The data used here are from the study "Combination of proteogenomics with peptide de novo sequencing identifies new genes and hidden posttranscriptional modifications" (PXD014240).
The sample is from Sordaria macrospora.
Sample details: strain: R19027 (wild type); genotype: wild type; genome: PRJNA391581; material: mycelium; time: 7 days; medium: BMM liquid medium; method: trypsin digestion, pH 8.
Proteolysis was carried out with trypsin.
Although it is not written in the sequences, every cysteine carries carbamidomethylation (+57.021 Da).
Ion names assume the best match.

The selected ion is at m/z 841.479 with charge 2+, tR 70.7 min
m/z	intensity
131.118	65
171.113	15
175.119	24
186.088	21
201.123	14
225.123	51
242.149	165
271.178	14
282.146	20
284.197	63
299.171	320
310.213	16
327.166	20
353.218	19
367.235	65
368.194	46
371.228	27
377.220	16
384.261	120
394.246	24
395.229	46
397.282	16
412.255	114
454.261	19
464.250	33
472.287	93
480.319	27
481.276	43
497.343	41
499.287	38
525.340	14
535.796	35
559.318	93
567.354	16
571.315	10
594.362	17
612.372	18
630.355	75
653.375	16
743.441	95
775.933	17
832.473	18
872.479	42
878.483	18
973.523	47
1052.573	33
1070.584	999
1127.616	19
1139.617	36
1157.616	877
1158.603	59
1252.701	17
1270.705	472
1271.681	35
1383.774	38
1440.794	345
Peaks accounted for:
171.11: internal GL
175.12: y1
186.09: internal QG
201.12: internal LS
225.12: b2-NH3
242.15: b2
271.18: a3
282.15: b3-NH3
284.20: internal GLL
299.17: b3
371.23: internal GLLS
384.26: a4
394.25: b4-H2O
395.23: b4-NH3
412.26: b4
472.29: y4
497.34: a5
525.34: b5
535.80: y10²⁺
559.32: y5
594.36: b6-H2O
612.37: b6
630.36: y6
743.44: y7
775.93: y15-H2O²⁺
832.47: precursor-H2O²⁺
872.48: y8
973.52: y9
1052.57: y10-H2O
1070.58: y10
1139.62: y11-H2O
1157.62: y11
1252.70: y12-H2O
1270.71: y12
1383.77: y13
1440.79: y14
Call: LQGLLSPTELASPSLR, 99%
PTMs: none; Molecular formula: C74H128N20O24; Calculated monoisotopic mass: 1680.9410 Da; Matched intensity: 88%; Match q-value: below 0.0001; From protein: NAD(P)-binding domain-containing protein (SMACR_02066, A0A8S8ZVB2); Neutral mass: 1680.943 Da; Residues whose order the peaks leave open: L1-Q2, P13-L15